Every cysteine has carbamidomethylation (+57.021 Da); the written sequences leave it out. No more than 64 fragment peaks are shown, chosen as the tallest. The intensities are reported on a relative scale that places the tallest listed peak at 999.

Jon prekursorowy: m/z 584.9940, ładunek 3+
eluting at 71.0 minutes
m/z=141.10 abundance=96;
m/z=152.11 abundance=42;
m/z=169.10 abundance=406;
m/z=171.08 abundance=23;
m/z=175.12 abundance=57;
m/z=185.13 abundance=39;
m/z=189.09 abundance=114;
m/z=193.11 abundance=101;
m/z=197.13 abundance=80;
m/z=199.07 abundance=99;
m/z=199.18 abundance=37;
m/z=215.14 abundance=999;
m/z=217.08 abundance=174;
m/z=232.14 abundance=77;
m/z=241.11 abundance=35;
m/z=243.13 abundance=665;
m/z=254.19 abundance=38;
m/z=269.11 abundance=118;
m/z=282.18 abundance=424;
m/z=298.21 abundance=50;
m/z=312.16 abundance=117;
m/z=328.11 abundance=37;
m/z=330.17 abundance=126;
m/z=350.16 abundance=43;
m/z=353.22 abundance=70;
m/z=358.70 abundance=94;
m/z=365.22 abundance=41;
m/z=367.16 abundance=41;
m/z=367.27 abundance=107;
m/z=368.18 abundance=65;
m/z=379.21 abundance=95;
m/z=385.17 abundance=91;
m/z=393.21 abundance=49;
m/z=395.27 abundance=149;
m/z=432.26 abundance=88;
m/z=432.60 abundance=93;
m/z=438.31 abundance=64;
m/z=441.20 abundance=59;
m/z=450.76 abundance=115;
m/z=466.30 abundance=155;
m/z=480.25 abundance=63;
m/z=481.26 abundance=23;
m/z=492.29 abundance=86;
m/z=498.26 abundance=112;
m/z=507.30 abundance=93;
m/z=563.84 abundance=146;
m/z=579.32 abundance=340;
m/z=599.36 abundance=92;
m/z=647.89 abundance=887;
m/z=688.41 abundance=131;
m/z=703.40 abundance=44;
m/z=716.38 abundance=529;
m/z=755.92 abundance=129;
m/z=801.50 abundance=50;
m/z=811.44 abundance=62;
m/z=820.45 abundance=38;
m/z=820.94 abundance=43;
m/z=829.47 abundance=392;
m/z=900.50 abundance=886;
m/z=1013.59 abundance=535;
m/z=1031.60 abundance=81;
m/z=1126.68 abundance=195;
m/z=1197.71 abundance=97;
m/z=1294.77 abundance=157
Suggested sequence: LESEPALIALHSLFGR
Conf.: very high, 99%
Mods: none
Mass error: +1.8 ppm
Share of listed intensity explained: 84%
Bonds covered: 15 of 15
Neutral mass: 1751.960 Da
Ions assigned:
- 141.10: int. PA-CO
- 169.10: int. PA
- 175.12: y1
- 185.13: int. AL
- 189.09: int. ES-CO
- 199.07: int. ES-H2O
- 215.14: a2
- 217.08: int. ES
- 232.14: y2
- 243.13: b2
- 282.18: int. PAL
- 298.21: int. ALI
- 312.16: b3-H2O
- 330.17: b3
- 358.70: y6++
- 379.21: y3
- 385.17: int. SEPA
- 395.27: int. PALI
- 441.20: b4-H2O
- 450.76: y8++
- 466.30: int. PALIA
- 492.29: y4
- 507.30: y9++
- 563.84: y10++
- 579.32: y5
- 599.36: y11++
- 647.89: y12++
- 703.40: y13-H2O++
- 716.38: y6
- 755.92: y14++
- 820.45: y15++
- 820.94: y15++ isotope
- 829.47: y7
- 900.50: y8
- 1013.59: y9
- 1126.68: y10
- 1197.71: y11
- 1294.77: y12

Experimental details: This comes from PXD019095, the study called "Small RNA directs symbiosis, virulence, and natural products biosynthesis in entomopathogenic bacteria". Taxon: Photorhabdus laumondii. The protease used was trypsin. Analysis was carried out on Q Exactive.